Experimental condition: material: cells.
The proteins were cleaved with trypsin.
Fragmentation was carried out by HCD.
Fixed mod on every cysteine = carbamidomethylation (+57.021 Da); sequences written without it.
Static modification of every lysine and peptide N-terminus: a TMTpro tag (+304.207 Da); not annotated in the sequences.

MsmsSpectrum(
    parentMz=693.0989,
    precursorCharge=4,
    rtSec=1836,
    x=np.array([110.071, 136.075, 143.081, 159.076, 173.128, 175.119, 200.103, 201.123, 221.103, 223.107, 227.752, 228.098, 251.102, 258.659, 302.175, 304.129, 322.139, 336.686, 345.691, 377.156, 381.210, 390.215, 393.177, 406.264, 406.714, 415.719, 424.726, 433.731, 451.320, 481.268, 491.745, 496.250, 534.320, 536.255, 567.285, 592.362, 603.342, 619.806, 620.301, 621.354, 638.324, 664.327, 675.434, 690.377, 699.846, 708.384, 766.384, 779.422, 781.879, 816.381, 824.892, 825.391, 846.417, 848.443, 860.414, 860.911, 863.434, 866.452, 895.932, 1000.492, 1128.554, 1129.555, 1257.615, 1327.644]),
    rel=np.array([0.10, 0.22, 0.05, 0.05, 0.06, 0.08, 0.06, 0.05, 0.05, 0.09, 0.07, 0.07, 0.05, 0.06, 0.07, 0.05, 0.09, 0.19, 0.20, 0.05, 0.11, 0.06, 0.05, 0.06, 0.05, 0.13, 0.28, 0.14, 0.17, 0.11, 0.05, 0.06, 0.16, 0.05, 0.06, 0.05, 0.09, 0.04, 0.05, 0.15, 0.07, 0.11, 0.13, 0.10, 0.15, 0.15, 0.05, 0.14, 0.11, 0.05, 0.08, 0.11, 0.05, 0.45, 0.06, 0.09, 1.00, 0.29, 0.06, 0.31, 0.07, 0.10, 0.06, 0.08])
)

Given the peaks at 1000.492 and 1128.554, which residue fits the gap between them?
It works out to 128.062, which fits glutamine (Q) (residue mass 128.059).

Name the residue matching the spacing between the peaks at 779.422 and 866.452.
With a residue mass of 87.032, serine (S) matches the gap of 87.030.

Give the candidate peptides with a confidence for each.
TQSSASLAASYAAQQHPQAAASYR (99%)

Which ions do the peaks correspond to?
110.071: H immonium, 136.075: Y immonium, 143.081: AA internal, 159.076: SA internal, 173.128: SL-CO internal, 175.119: y1, 200.103: AQ internal, 201.123: SL internal, 223.107: SY-CO internal, 251.102: SY internal, 304.129: ASY-H2O internal, 322.139: ASY internal, 393.177: AASY internal, 406.264: b1, 491.745: y9-H2O++, 496.250: y4, 534.320: b2, 567.285: y5, 603.342: b3-H2O, 619.806: y11-H2O++, 620.301: y11-NH3++, 621.354: b3, 638.324: y6, 664.327: y12++, 690.377: b4-H2O, 699.846: y13++, 708.384: b4, 766.384: y7, 779.422: b5, 816.381: y15-NH3++, 824.892: y15++, 825.391: y15++ M+1, 846.417: y8-NH3, 848.443: b6-H2O, 860.414: y16++, 860.911: y16++ M+1, 863.434: y8, 866.452: b6, 895.932: y17++, 1000.492: y9, 1128.554: y10, 1327.644: y12

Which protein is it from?
RNA-binding protein 14 (RBM14, Q96PK6), residues 518 to 541.